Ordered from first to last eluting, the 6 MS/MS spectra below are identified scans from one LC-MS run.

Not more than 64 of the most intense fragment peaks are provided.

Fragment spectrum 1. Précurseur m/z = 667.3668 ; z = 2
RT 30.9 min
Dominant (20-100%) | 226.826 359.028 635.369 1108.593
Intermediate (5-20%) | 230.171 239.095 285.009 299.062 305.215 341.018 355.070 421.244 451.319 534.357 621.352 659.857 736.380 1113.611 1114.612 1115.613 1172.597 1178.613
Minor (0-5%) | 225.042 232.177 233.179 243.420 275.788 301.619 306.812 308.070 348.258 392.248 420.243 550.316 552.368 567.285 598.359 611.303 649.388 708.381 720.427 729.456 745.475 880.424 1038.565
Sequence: (tmtpro)-SSAADM(ox)K(tmtpro)
Confidence: 0.85
Also possible: -
Modifications: a TMTpro tag on the N-terminus, oxidation on M6 and a TMTpro tag on K7; Precursor neutral mass: 1332.719 Da; Order taken from the database: S2-A3
Ion assignments:
635.369 prec-CH4SO²⁺
736.380 b(5)
451.319 y(1)
534.357 y(2)-CH4SO
621.352 b(4)
305.215 tag ion
392.248 b(1)
708.381 a(5)
649.388 y(3)-CH4SO
550.316 b(3)
598.359 y(2)

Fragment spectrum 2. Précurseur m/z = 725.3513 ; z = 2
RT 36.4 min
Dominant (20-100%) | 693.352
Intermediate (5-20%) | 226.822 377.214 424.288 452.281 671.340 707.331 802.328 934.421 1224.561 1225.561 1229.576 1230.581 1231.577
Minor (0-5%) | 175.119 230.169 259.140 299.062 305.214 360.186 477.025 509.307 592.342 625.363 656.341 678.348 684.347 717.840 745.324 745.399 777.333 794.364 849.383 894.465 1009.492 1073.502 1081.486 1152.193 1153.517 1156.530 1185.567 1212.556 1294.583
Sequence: (tmtpro)-FGM(ox)SSQDTTR
Confidence: 0.99
Also possible: -
Modifications: a TMTpro tag on the N-terminus and oxidation on M3; Precursor neutral mass: 1448.688 Da; Order taken from the database: S5-D7
Ion assignments:
693.352 prec-CH4SO²⁺
377.214 y(3)
424.288 a(1)
707.331 y(6)
452.281 b(1)
934.421 y(9)-CH4SO
1009.492 b(7)-CH4SO
175.119 y(1)
794.364 y(7)
1156.530 b(8)-H2O
592.342 b(3)-CH4SO
305.214 tag ion
894.465 b(6)-CH4SO
656.341 b(3)
360.186 y(3)-NH3
777.333 y(7)-NH3
509.307 b(2)
259.140 y(2)-NH3

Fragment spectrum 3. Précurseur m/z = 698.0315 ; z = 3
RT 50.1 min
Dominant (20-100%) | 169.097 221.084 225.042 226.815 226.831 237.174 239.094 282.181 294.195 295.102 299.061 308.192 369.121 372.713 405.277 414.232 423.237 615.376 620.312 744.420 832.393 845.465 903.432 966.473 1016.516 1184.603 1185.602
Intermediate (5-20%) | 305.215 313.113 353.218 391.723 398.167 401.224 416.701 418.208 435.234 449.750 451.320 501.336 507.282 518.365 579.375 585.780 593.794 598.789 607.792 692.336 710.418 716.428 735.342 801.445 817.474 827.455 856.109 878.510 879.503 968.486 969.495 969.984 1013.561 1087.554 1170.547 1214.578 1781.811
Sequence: (tmtpro)-DRYENMTPAMQK(tmtpro)
Confidence: 0.90
Also possible: -
Modifications: a TMTpro tag on the N-terminus and a TMTpro tag on K12; Precursor neutral mass: 2091.073 Da; Order taken from the database: D1-T7, P8-A9
Ion assignments:
451.320 y(1)
878.510 y(5)
607.792 b(7)²⁺
710.418 y(3)
305.215 tag ion
1214.578 b(7)
579.375 y(2)
598.789 b(7)-H2O²⁺

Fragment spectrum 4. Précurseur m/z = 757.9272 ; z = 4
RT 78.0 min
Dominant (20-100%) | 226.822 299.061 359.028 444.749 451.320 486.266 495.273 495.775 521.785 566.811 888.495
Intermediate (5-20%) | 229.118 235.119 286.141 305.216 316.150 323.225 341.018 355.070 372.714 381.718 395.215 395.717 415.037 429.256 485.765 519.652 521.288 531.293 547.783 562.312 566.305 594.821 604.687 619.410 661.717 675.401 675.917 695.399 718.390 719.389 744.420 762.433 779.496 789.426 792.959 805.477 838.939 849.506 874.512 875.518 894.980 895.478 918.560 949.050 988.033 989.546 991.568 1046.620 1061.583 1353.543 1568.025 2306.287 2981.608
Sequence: (tmtpro)-AADLSLDAAAQLK(tmtpro)DEESLQK(tmtpro)
Confidence: 0.90
Also possible: -
Modifications: a TMTpro tag on the N-terminus, a TMTpro tag on K13 and a TMTpro tag on K20; Precursor neutral mass: 3027.680 Da; Order taken from the database: A1-D3, D7-A8, A10-Q11, K13-E16, S17-Q19
Ion assignments:
451.320 y(1)
675.401 b(4)
762.433 b(5)
744.420 b(5)-H2O
562.312 b(3)
792.959 y(8)²⁺
779.496 y(4)
1061.583 b(8)
949.050 y(11)²⁺
875.518 b(6)
305.216 tag ion
849.506 y(9)²⁺

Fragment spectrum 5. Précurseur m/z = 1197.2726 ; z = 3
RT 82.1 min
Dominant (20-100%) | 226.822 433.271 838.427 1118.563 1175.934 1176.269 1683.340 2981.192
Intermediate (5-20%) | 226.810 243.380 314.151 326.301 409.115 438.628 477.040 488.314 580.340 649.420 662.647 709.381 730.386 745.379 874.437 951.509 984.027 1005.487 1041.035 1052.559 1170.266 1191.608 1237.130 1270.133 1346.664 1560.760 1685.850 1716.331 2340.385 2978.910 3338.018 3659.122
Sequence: (tmtpro)-QFEEITPGM(ox)EK(tmtpro)DDVLDLMGSPTQTQR
Confidence: 0.90
Also possible: -
Modifications: a TMTpro tag on the N-terminus, oxidation on M9 and a TMTpro tag on K11; Precursor neutral mass: 3588.796 Da; Order taken from the database: P7-D12, D13-V14, L15-D16, G19-S20, P21-R26
Ion assignments:
1176.269 prec-CH4SO³⁺ isotope
1118.563 y(10)
838.427 b(4)
1175.934 prec-CH4SO³⁺
433.271 b(1)
1052.559 b(6)
951.509 b(5)
709.381 b(3)
730.386 y(6)
1191.608 prec-NH3³⁺
1560.760 y(14)
580.340 b(2)
874.437 y(8)
1005.487 y(9)
1346.664 y(12)

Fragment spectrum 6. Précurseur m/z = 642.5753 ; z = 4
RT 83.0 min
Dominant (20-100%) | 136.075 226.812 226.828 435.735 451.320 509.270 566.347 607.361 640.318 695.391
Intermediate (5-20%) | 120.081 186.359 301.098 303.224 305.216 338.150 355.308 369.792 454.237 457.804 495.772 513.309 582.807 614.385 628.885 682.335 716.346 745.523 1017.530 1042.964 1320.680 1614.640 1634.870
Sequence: (tmtpro)-HAIEDFFDTSYELEDK(tmtpro)
Confidence: 0.99
Also possible: -
Modifications: a TMTpro tag on the N-terminus and a TMTpro tag on K16; Precursor neutral mass: 2566.272 Da; Order taken from the database: H1-A2, I3-D5, T9-L13
Ion assignments:
435.735 b(5)²⁺
451.320 y(1)
640.318 b(8)²⁺
566.347 y(2)
509.270 b(6)²⁺
136.075 immonium Y
695.391 y(3)
513.309 b(2)
1017.530 b(6)
120.081 immonium F
582.807 b(7)²⁺
305.216 tag ion

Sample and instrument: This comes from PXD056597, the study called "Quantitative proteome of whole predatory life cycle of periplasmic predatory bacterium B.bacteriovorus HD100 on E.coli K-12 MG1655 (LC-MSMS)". Sampled organism(s): Bdellovibrio bacteriovorus HD100. The digestion used trypsin. Note that the instrument was Orbitrap Fusion Lumos.